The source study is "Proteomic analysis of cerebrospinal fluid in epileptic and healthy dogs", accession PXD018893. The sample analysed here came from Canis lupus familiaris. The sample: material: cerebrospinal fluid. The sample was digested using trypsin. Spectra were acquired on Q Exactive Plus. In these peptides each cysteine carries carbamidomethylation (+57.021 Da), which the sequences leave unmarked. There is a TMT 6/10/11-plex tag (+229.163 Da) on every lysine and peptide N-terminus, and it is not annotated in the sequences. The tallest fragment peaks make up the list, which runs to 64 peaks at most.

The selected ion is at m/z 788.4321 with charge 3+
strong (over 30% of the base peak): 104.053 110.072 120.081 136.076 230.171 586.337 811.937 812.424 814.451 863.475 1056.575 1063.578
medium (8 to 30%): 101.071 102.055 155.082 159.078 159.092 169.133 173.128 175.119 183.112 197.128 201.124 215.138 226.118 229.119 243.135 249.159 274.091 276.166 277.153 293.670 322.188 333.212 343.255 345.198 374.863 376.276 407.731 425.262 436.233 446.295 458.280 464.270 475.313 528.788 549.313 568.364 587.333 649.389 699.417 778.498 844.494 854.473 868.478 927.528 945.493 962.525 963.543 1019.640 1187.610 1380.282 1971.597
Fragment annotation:
mz,ion
175.119,y1
322.188,y2
436.233,y3
549.313,y4
863.475,y7
962.525,y8
1063.578,y9
345.198,b1
458.280,b2
586.337,b3
699.417,b4
814.451,b5
927.528,b6
1056.575,b7
1187.610,b8
101.071,imm Q
102.055,imm E
104.053,imm M
120.081,imm F
230.171,whole tag
Best hit: DIQLDLEMITVNTVINFR
Reliability: confident, 99%
Other candidates: none
Chemical formula: C102[13C]4H176N25[15N]O32S; Theoretical neutral mass: 2362.2769 Da; Matched intensity: 44%; Protein match: Fibulin-5 (FBLN5, A0A8C0M0J8); Residues: 415-432; Taxon: Canis lupus; Precursor neutral mass: 2362.274 Da; Order not fixed by the main ion series: N12-V14